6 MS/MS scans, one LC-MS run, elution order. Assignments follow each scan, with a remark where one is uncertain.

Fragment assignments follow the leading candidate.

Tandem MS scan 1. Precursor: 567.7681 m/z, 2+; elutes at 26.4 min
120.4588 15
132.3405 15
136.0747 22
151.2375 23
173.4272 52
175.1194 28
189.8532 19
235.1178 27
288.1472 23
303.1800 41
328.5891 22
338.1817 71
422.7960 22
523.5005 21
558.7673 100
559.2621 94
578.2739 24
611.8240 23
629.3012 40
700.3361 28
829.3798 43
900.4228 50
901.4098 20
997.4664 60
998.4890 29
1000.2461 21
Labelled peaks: y1 +R at 175.1194, y3 +GA at 303.1800, y6 +PNN[Deamidated] at 629.3012, y7 +A at 700.3361, y8 +E at 829.3798, y9 +A at 900.4228, y10 +P at 997.4664, b2 +HP at 235.1178, b3-H2O at 288.1472, prec-H2O++ at 558.7673, prec-NH3++ at 559.2621
Best match: HPAEAPNN[Deamidated]GAR
Match probability: 0.98
Modified residues: deamidation on N8
Measured neutral mass: 1133.522 Da
Residues the ladder does not order: P6-N8, G9-A10

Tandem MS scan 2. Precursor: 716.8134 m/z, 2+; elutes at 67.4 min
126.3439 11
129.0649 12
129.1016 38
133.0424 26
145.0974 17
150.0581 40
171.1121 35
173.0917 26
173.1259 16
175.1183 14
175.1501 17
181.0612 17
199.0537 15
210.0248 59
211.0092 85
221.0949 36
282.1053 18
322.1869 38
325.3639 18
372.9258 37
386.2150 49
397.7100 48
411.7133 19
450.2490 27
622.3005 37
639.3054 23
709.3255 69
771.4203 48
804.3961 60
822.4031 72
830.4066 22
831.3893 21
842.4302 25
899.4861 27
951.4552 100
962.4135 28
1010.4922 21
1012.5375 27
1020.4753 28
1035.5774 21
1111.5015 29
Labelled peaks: y1 +M at 150.0581, y2 +A at 221.0949, b3 +ALH at 322.1869, b4 +Q at 450.2490, b6 +GD at 622.3005, b7 +S at 709.3255, b8 +L at 822.4031, b8++ at 411.7133, b9 +E at 951.4552, b10 +C[Carbamidomethyl] at 1111.5015, b8-H2O at 804.3961, imm. C(cam) at 133.0424
Best match: ALHQGDSLEC[Carbamidomethyl]TAM
Match probability: 0.99
Modified residues: carbamidomethylation on C10
Measured neutral mass: 1431.612 Da
Residues the ladder does not order: A1-H3, G5-D6

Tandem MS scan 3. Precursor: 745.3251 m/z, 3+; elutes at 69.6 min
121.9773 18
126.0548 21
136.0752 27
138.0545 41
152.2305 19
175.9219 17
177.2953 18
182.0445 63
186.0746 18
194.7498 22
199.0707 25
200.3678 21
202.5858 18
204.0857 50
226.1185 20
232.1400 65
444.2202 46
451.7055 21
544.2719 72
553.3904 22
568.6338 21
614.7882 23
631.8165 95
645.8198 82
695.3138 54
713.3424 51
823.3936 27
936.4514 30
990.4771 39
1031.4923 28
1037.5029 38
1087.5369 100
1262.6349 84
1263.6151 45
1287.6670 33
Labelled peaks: y2 +GR at 232.1400, y4 +PN[Deamidated] at 444.2202, y6 +HN at 695.3138, y7 +Q at 823.3936, y8 +I at 936.4514, y9 +T at 1037.5029, y11 +PQ at 1262.6349, y11++ at 631.8165, y12++ +Y at 713.3424, b2-CH4SO at 199.0707, imm. Y at 136.0752
Best match: DM[Oxidation]GSC[Carbamidomethyl]EIYPQTIQHNPN[Deamidated]GR
Match probability: 0.90
Modified residues: oxidation on M2, carbamidomethylation on C5 and deamidation on N17
Measured neutral mass: 2232.953 Da
Residues the ladder does not order: D1-I7, P9-Q10, H14-N15, P16-N17, G18-R19

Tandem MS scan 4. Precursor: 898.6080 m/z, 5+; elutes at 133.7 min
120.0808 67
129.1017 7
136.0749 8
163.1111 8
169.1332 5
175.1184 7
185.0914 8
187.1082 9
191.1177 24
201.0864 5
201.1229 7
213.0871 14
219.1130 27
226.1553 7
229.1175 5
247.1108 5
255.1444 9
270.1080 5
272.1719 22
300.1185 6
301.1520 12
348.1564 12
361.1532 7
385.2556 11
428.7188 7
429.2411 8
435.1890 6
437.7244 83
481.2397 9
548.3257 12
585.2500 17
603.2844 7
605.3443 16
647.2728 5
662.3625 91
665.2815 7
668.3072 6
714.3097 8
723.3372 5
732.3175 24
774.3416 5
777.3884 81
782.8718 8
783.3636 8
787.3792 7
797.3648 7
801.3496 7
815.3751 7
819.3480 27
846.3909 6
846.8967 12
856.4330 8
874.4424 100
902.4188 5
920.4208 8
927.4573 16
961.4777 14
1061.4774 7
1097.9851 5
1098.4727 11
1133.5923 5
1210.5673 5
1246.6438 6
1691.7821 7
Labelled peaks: y1 +R at 175.1184, y2 +P at 272.1719, y3 +I at 385.2556, y4 +Y at 548.3257, y5 +G at 605.3443, y6 +G at 662.3625, y7 +D at 777.3884, y8 +P at 874.4424, y8++ at 437.7244, y9 +S at 961.4777, y9++ at 481.2397, y15++ at 846.8967, y19++ at 1097.9851, y19+++ at 732.3175, b2 +FA at 219.1130, b3 +E at 348.1564, b4 +S at 435.1890, b6 +TE at 665.2815, b13++ at 723.3372, b15 +FV at 1691.7821, b15++ at 846.3909, y2-NH3 at 255.1444, y8-H2O at 856.4330, y8-H2O++ at 428.7188, y11-H2O++ at 603.2844, y12-NH3++ at 668.3072, y16-H2O++ at 902.4188, b6-H2O at 647.2728, a2 at 191.1177, int SP at 185.0914, int AE at 201.0864, int IS at 201.1229, int PD at 213.0871, int PK at 226.1553, int VM[Oxidation] at 247.1108, int PDG at 270.1080, int SPD at 300.1185, int M[Oxidation]VN at 361.1532, int PKDED at 585.2500, imm. F at 120.0808, imm. Y at 136.0749
Best match: FAESTEISELSHNFVM[Oxidation]VNLEDEEEPKDEDFSPDGGYIPR isolated at M+1
Match probability: 0.85
Modified residues: oxidation on M16
Measured neutral mass: 4488.004 Da (M+1 peak)
Residues the ladder does not order: F1-A2, T5-E6, I7-N13, F14-V15, M16-E20, D21-E24, P25-F30

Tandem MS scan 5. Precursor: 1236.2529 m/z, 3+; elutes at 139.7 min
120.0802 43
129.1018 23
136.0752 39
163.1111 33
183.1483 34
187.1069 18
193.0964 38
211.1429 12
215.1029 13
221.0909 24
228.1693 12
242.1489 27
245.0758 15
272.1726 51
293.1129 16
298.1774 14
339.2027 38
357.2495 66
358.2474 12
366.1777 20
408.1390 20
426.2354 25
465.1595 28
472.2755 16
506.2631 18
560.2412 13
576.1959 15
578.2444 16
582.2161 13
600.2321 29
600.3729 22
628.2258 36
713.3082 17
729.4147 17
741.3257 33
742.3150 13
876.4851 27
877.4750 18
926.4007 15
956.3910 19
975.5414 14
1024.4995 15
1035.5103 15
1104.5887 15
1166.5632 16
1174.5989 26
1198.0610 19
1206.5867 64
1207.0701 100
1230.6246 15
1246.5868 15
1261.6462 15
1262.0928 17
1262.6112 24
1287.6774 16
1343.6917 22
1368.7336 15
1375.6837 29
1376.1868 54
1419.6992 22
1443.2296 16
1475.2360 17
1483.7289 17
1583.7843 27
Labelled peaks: y3 +PIK at 357.2495, y4 +D at 472.2755, y5 +K at 600.3729, y6 +E at 729.4147, y7 +F at 876.4851, y8 +V at 975.5414, y9 +E at 1104.5887, y13 at 1583.7843, y20++ at 1207.0701, y23++ +PLQ at 1376.1868, y24++ +S at 1419.6992, y25++ +Q at 1483.7289, b2 +GY at 221.0909, b4 +ED at 465.1595, b5 +Y at 628.2258, b8 +LQS at 956.3910, y1-H2O at 129.1018, y20-H2O++ at 1198.0610, y21-H2O++ at 1262.0928, y21-NH3++ at 1262.6112, y25-NH3++ at 1475.2360, a2 at 193.0964, a5 at 600.2321, int PL-CO at 183.1483, int PL at 211.1429, int LQ at 242.1489, int ED at 245.0758, int YE at 293.1129, int SPL at 298.1774, int PLQ at 339.2027, int YED at 408.1390, int LQSP at 426.2354, imm. F at 120.0802, imm. Y at 136.0752
Best match: GYEDYLQSPLQPLM[Oxidation]DN[Deamidated]LESQTYEVFEKDPIK
Match probability: 0.60
Alternatives: GYEDYLQSPLQ[Deamidated]PLM[Oxidation]DNLESQTYEVFEKDPIK, probability 0.15; GYEDYLQSPLQPLM[Oxidation]DNLESQTYEVFEKDPIK isolated at M+1, probability 0.10
Measured neutral mass: 3705.737 Da

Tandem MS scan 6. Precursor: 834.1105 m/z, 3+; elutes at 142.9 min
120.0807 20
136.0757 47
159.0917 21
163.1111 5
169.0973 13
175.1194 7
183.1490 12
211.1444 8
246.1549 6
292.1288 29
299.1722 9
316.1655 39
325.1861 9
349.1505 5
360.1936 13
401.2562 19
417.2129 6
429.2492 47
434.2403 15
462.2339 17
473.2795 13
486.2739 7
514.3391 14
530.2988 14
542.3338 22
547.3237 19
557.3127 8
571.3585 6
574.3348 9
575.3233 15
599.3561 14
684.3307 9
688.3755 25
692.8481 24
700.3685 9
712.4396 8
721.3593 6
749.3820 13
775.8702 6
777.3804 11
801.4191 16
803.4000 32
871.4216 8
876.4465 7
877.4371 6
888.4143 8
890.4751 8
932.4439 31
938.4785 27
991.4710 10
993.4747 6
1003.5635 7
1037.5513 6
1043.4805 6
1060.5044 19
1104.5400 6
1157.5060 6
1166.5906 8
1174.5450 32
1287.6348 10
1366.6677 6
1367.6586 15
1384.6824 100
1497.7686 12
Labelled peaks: y1 +R at 175.1194, y2 +A at 246.1549, y4 +NL at 473.2795, y5 +T at 574.3348, y6 +N at 688.3755, y7 +D at 803.4000, y8 +E at 932.4439, y9 +Q at 1060.5044, y10 +N at 1174.5450, y11 +L at 1287.6348, y12 +P at 1384.6824, y12++ at 692.8481, y13 +L at 1497.7686, y13++ at 749.3820, b3 +GAY at 292.1288, b5 +LG at 462.2339, b6 +L at 575.3233, b9 +PAF at 890.4751, b10 +L at 1003.5635, y9-NH3 at 1043.4805, y10-NH3 at 1157.5060, y12-H2O at 1366.6677, y12-NH3 at 1367.6586, y12-NH3++ at 684.3307, b6-H2O at 557.3127, a5 at 434.2403, a6 at 547.3237, int PA at 169.0973, int LP-CO at 183.1490, int LP at 211.1444, int NLA at 299.1722, int PAF at 316.1655, int PLN at 325.1861, int LPAF at 429.2492, int PAFLL at 542.3338, imm. F at 120.0807, imm. Y at 136.0757
Best match: GAYLGLPAFLLPLNQEDNTNLAR
Match probability: 0.99
Modified residues: none
Measured neutral mass: 2499.310 Da
Residues the ladder does not order: G1-Y3, L4-G5, P7-F9, N20-L21

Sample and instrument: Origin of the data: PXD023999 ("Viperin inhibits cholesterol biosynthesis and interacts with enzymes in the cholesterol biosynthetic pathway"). Material from Homo sapiens was analysed. The study asks how the antiviral protein viperin affects cholesterol biosynthesis and which proteins it binds. FLAG-tagged viperin or empty vector was expressed in HEK293T cells, and anti-FLAG immunoprecipitates were analysed by label-free proteomics in triplicate to define the viperin interactome. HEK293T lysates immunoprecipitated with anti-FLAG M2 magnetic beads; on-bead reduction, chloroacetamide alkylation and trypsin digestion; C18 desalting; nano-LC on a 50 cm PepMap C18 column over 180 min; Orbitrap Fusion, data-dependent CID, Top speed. The peptides result from digestion with trypsin. Data were collected with HCD fragmentation on Orbitrap Fusion.